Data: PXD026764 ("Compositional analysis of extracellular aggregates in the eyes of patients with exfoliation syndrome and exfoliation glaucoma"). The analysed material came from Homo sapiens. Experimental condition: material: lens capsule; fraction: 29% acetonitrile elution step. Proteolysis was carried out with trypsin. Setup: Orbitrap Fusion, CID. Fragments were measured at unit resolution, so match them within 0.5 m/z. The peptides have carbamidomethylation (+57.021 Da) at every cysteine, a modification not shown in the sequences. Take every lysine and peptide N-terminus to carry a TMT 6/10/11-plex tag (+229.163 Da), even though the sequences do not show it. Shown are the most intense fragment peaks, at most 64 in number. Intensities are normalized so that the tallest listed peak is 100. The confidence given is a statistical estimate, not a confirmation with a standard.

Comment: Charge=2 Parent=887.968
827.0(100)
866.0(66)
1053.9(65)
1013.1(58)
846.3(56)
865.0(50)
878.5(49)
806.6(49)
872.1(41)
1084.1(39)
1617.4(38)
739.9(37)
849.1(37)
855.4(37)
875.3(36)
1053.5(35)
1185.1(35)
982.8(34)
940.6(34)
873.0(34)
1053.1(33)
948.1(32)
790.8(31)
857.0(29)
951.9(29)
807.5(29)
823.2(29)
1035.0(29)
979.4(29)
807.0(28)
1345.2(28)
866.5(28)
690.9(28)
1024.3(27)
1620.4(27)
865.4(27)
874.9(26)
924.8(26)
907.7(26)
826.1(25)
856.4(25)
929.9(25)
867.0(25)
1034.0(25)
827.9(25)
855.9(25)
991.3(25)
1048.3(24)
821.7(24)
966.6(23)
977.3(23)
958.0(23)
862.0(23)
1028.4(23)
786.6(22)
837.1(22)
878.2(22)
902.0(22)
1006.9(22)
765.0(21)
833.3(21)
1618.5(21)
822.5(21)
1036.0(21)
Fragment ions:
| m/z | ion |
|---|---|
| 690.9 | b4 |
| 739.9 | y4 |
| 827.0 | y5 |
| 827.9 | y5 M+1 |
| 849.1 | b6 |
| 878.5 | p-18^2 |
| 948.1 | b7 |
| 1013.1 | y7 |
| 1035.0 | b8 |
| 1036.0 | b8 M+1 |
| 1084.1 | y8 |
| 1185.1 | y9 |
| 1345.2 | y10 |
Matches: {"SLCTASVSGCFK": 0.95}
Formula: C70[13C]8H129N17[15N]2O23S2
Explained intensity: 25%
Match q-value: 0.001
Residues the ladder does not order: S1-L2, G9-K12